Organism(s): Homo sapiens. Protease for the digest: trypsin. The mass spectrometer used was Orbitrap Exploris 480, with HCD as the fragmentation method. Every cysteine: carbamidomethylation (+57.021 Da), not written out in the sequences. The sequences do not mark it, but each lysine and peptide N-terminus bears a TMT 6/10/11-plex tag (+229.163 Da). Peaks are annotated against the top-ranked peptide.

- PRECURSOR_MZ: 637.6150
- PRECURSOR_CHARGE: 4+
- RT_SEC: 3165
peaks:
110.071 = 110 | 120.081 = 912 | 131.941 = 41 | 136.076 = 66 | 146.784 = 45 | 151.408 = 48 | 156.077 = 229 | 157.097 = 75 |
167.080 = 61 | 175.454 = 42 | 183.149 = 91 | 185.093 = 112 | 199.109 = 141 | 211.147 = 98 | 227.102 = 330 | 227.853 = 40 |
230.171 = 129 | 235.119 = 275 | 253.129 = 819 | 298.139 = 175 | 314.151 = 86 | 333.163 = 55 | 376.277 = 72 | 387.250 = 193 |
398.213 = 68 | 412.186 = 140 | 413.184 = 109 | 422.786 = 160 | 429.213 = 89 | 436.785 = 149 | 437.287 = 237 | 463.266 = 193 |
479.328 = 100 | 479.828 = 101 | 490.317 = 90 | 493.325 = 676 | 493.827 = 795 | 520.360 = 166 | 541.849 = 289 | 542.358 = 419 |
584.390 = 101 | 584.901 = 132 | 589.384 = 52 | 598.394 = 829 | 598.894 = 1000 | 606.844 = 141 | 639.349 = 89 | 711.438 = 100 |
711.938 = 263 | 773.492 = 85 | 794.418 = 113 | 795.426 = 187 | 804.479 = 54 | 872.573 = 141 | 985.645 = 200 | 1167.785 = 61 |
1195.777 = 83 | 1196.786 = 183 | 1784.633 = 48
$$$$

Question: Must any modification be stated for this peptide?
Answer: None.

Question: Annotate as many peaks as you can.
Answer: 110.071 is immonium H, 120.081 is immonium F, 156.077 is y1, 157.097 is internal PS-CO, 167.080 is internal PS-H2O, 185.093 is internal PS, 199.109 is internal PE-CO, 227.102 is internal PE, 230.171 is cleaved tag, 235.119 is y2-H2O, 253.129 is y2, 298.139 is internal PEA, 387.250 is b3^2+, 412.186 is internal PEAN, 429.213 is internal PSFP, 436.785 is b4^2+, 463.266 is y4, 493.325 is b5^2+, 493.827 is b5^2+ iso1, 541.849 is b6^2+, 589.384 is b7-H2O^2+, 598.394 is b7^2+, 598.894 is b7^2+ iso1, 639.349 is internal PSFPLP, 711.438 is b9^2+, 773.492 is b3, 794.418 is y7, 985.645 is b5, 1167.785 is a7, 1195.777 is b7

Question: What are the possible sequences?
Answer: KGEVLPLPEANFPSFPLPH 99%

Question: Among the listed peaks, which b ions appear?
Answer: b3, b4, b5, b6, b7 and b9.

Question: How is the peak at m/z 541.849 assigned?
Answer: The peak at m/z 541.849 belongs to b6^2+, i.e. the first 6 residues (KGEVLP), charge 2+.